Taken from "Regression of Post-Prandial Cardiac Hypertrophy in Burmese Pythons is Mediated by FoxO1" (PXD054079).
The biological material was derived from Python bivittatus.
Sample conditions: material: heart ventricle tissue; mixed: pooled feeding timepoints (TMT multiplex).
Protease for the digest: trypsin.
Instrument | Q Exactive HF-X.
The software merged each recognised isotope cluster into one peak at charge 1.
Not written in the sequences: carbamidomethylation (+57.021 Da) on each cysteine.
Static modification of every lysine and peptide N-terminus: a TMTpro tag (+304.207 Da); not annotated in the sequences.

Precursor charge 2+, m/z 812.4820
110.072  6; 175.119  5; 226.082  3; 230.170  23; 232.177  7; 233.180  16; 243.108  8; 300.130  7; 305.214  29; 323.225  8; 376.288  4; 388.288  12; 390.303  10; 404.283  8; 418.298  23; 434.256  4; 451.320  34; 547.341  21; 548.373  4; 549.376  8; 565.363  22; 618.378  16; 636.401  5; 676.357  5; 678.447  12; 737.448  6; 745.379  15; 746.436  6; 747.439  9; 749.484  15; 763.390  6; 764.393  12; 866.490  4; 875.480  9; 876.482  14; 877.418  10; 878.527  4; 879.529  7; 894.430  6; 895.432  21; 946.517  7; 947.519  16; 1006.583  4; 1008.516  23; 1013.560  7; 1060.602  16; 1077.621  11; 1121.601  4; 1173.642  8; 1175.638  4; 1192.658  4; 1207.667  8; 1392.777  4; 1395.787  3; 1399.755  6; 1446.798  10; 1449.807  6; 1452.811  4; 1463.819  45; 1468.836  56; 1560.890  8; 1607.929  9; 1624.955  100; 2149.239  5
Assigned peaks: 451.32 y(1) +K, 565.36 y(2) +N, 678.45 y(3) +L, 749.48 y(4) +A, 878.53 y(5) +E, 1006.58 y(6) +Q, 1077.62 y(7) +A, 418.30 b(1) +L, 547.34 b(2) +E, 618.38 b(3) +A, 746.44 b(4) +Q, 875.48 b(5) +E, 946.52 b(6) +A, 1173.64 b(8) +LN, 1060.60 y(7)-17, 390.30 a(1), 305.21 cleaved tag
Peptide: LEAQEALNK
ID confidence: secure
Monoisotopic mass: 1622.9489 Da
Precursor error: +0.4 ppm
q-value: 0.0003
Protein: Golgi integral membrane protein 4-like (LOC103062938, A0A9F5IFR2)
Protein positions: 94-102
Species: Python bivittatus
Observed mass: 1622.949 Da
Order taken from the database: none